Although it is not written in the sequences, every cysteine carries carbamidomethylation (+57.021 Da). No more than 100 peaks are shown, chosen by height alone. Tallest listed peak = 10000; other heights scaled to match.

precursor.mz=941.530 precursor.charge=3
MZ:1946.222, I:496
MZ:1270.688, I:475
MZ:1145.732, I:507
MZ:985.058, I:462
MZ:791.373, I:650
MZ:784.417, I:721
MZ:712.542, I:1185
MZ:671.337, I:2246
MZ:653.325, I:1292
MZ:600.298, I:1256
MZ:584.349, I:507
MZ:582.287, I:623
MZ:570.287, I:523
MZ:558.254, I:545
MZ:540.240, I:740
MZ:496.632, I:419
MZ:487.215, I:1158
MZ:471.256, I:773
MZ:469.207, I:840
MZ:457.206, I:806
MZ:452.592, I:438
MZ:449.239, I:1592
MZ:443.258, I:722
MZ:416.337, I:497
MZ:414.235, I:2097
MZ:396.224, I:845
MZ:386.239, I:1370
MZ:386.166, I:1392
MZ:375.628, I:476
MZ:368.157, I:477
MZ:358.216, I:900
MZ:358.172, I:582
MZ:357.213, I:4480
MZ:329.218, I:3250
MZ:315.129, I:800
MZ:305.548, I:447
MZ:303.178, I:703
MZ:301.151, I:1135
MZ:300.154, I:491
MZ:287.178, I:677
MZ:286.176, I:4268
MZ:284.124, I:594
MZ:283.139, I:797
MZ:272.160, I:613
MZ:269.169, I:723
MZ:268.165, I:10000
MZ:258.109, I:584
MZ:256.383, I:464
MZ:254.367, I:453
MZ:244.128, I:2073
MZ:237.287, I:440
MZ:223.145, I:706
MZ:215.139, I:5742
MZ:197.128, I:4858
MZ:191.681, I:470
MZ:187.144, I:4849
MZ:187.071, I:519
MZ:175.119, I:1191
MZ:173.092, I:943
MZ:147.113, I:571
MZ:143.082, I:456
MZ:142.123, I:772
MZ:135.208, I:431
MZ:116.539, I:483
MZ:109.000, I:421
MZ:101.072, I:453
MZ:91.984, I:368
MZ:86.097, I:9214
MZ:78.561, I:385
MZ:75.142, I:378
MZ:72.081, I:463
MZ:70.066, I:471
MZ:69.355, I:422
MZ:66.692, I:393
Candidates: {"ITAAGGEALTLDQLALRAPTGSNTVLLR": "90%"}
Modified residues: none
Molecular formula: C122H212N36O40
Calculated mass: 2821.5662 Da
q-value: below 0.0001
From protein: Large subunit ribosomal protein L18-A (CNAG_01224, J9VT96)
Residues: 114-141
Neutral mass: 2821.568 Da
Peaks accounted for:
175.119  y1
215.139  b2
286.176  b3
357.213  b4
414.235  b5
471.256  b6
600.298  b7
671.337  b8
784.417  b9
197.128  b2-H2O
268.165  b3-H2O
396.224  b5-H2O
582.287  b7-H2O
653.325  b8-H2O
187.144  a2
329.218  a4
386.239  a5
443.258  a6
143.082  int(AA)
173.092  int(TA)
187.071  int(GE)
244.128  int(TAA)
258.109  int(GEA)
301.151  int(TAAG)
315.129  int(AGGE)
457.206  int(PTGSN)
558.254  int(PTGSNT)
70.066  P immonium
72.081  V immonium
86.097  L/I immonium
101.072  Q immonium
269.169  b3-H2O isotope
287.178  b3 isotope
358.216  b4 isotope

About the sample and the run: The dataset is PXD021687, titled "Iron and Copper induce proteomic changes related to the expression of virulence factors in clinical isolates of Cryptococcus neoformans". Sampled organism(s): Cryptococcus neoformans VNI. Sample conditions: strain: clinical isolate 2807 (VNI); material: cytoplasmic protein extract of yeast cells; medium: minimal medium. The protein sample was treated with trypsin for digestion. Data were collected on Q Exactive HF.